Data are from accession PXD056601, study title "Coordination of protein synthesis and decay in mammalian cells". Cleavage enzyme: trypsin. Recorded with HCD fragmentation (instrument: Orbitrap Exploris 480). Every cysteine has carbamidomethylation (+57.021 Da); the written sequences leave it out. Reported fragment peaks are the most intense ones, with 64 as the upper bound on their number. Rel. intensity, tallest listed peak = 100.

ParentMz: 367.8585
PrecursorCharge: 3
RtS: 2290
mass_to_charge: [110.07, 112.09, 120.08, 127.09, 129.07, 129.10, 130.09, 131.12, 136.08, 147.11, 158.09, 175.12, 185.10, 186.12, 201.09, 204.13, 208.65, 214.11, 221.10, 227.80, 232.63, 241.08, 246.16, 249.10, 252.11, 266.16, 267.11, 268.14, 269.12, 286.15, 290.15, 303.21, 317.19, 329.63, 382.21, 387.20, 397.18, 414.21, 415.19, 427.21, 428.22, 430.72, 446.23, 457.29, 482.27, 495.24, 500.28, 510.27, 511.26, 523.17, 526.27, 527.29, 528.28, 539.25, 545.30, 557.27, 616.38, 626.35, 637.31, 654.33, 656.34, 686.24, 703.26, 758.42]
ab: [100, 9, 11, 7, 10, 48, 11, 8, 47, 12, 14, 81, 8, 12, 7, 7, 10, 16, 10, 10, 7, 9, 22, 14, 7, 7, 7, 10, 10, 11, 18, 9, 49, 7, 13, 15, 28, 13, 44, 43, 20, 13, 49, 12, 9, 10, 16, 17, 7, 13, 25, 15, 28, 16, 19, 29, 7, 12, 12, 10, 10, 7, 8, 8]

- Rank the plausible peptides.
  ERELQEAAR [0.99]

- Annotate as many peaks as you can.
  112.09 [imm R-NH3] | 158.09 [y1-NH3] | 175.12 [y1] | 246.16 [y2] | 268.14 [b2-H2O] | 269.12 [b2-NH3] | 286.15 [b2] | 317.19 [y3] | 387.20 [a3] | 397.18 [b3-H2O] | 415.19 [b3] | 428.22 [y4-H2O] | 446.23 [y4] | 500.28 [a4] | 510.27 [b4-H2O] | 511.26 [b4-NH3] | 527.29 [int. RELQ] | 528.28 [b4] | 557.27 [y5-NH3] | 656.34 [b5]

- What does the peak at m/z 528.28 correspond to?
  What appears at m/z 528.28 is b4, namely the first 4 residues (EREL), charge 1+.

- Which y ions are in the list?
  y1, y2, y3 and y4.